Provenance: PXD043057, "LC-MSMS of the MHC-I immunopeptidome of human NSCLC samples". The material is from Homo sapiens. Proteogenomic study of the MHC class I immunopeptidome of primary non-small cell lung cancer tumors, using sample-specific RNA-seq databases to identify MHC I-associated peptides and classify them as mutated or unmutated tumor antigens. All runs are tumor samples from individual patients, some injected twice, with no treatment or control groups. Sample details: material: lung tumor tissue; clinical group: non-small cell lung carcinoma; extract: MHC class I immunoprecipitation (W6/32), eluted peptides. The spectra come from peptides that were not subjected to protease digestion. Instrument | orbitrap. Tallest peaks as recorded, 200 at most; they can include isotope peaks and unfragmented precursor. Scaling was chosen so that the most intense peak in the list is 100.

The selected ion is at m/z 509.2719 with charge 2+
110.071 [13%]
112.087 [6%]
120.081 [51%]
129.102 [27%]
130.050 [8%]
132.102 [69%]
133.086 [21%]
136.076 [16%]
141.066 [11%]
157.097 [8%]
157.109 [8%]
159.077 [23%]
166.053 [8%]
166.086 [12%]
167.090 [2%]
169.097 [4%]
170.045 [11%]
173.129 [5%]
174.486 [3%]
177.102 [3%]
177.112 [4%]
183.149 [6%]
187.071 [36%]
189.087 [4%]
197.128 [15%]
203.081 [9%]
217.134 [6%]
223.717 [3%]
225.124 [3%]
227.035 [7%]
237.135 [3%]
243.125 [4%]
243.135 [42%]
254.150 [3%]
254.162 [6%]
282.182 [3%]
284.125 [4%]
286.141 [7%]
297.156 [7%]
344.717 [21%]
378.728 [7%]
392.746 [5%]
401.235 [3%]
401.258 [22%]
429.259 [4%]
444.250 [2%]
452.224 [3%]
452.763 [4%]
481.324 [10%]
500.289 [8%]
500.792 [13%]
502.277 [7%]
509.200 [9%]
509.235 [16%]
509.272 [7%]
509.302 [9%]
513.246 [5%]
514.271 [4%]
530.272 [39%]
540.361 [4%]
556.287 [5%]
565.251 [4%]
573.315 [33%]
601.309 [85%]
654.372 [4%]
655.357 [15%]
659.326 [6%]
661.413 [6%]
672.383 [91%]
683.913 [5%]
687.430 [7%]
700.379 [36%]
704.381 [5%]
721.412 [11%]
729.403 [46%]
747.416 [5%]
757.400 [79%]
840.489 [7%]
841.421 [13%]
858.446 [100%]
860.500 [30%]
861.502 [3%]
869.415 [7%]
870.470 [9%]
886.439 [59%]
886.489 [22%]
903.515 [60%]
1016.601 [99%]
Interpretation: RPFEAVGEL
Certainty: 99%
Alternatives: none
Formula: C46H72N12O14
Monoisotopic mass: 1016.5291 Da
Protein match: Vitamin K-dependent gamma-carboxylase (GGCX, P38435)
Protein's organism: Homo sapiens
Marked peaks: y1 132.102; b2 254.162; b4 530.272; b5 601.309; b6 700.379; b7 757.400; b8 886.439; y2-H2O 243.135; b2-NH3 237.135; b4-NH3 513.246; b8-NH3 869.415; a4 502.277; a5 573.315; a6 672.383; a7 729.403; a8 858.446; precursor++ 509.272; int. VGE 286.141; imm R-NH3 112.087; imm F 120.081